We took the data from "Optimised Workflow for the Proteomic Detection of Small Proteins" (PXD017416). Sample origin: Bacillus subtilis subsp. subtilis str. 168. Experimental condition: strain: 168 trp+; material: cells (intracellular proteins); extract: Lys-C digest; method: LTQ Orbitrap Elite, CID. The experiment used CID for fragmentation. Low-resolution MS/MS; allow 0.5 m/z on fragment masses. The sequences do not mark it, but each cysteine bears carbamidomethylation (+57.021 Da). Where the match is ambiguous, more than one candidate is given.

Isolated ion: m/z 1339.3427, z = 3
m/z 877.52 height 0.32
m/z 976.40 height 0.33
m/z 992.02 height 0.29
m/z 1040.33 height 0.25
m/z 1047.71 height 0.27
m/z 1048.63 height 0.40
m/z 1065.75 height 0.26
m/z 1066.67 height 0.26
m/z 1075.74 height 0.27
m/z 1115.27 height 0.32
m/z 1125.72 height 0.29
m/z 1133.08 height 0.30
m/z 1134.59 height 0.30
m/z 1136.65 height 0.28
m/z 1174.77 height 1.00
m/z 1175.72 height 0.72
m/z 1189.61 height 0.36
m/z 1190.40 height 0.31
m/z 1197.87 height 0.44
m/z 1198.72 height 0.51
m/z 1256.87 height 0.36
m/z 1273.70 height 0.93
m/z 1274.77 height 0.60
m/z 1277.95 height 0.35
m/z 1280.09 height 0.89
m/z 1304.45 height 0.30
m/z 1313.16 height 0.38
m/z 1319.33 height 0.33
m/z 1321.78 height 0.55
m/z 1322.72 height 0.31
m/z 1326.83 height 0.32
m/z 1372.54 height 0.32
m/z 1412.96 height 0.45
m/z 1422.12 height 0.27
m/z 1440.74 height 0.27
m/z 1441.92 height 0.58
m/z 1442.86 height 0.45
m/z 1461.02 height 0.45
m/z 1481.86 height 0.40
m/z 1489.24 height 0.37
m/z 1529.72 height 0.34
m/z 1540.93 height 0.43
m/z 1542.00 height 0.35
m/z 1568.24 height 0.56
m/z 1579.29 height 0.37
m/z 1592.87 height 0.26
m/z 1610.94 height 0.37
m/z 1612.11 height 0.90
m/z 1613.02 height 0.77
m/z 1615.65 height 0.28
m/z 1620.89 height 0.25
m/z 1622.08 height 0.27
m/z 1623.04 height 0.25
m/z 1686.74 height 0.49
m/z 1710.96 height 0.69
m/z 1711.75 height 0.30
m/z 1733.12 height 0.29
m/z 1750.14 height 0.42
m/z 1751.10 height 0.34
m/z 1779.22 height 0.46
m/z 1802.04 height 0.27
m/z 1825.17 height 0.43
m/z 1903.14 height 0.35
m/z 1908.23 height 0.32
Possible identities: none found
Precursor neutral mass: 4015.006 Da